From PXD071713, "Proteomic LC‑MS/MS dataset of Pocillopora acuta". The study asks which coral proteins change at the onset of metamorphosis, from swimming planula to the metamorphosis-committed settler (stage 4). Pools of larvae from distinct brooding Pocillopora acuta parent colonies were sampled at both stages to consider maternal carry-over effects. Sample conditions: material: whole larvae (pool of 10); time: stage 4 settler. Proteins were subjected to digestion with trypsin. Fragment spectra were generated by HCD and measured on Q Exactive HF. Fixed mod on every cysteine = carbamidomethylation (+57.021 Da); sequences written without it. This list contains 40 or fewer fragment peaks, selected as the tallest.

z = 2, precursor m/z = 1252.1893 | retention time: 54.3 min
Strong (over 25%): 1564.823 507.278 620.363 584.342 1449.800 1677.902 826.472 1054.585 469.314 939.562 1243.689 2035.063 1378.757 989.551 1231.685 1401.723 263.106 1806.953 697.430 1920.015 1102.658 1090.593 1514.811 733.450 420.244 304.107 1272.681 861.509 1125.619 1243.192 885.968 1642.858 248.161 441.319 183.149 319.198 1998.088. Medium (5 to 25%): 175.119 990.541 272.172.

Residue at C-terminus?
The residue is lysine (K).

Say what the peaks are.
248.161 y2 +TK | 319.198 y3 +A | 420.244 y4 +T | 507.278 y5 +S | 620.363 y6 +L | 733.450 y7 +I | 861.509 y8 +Q | 989.551 y9 +Q | 1102.658 y10 +L | 1231.685 y11 +E | 1378.757 y12 +F | 1449.800 y13 +A | 1564.823 y14 +D | 1677.902 y15 +I | 1806.953 y16 +E | 1920.015 y17 +L | 2035.063 y18 +D | 469.314 b5 | 584.342 b6 +D | 697.430 b7 +L | 826.472 b8 +E | 939.562 b9 +I | 1054.585 b10 +D | 1125.619 b11 +A | 1272.681 b12 +F | 1401.723 b13 +E | 1514.811 b14 +L | 1642.858 b15 +Q | 885.968 b16^2 +Q | 990.541 b18-NH3^2 | 441.319 a5 | 1243.192 prec-H2O^2 | 1243.689 prec-NH3^2

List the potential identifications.
KLAGVDLEIDAFELQQILSTATK
Estimated probability: 99%

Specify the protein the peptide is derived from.
Calpain catalytic domain-containing protein (pdam_00019720, A0A3M6TZA6, Pocillopora damicornis), residues 536 to 558.

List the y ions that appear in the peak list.
y2, y3, y4, y5, y6, y7, y8, y9, y10, y11, y12, y13, y14, y15, y16, y17 and y18.

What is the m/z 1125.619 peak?
At m/z 1125.619: b11, corresponding to the first 11 residues (KLAGVDLEIDA), charge 1+.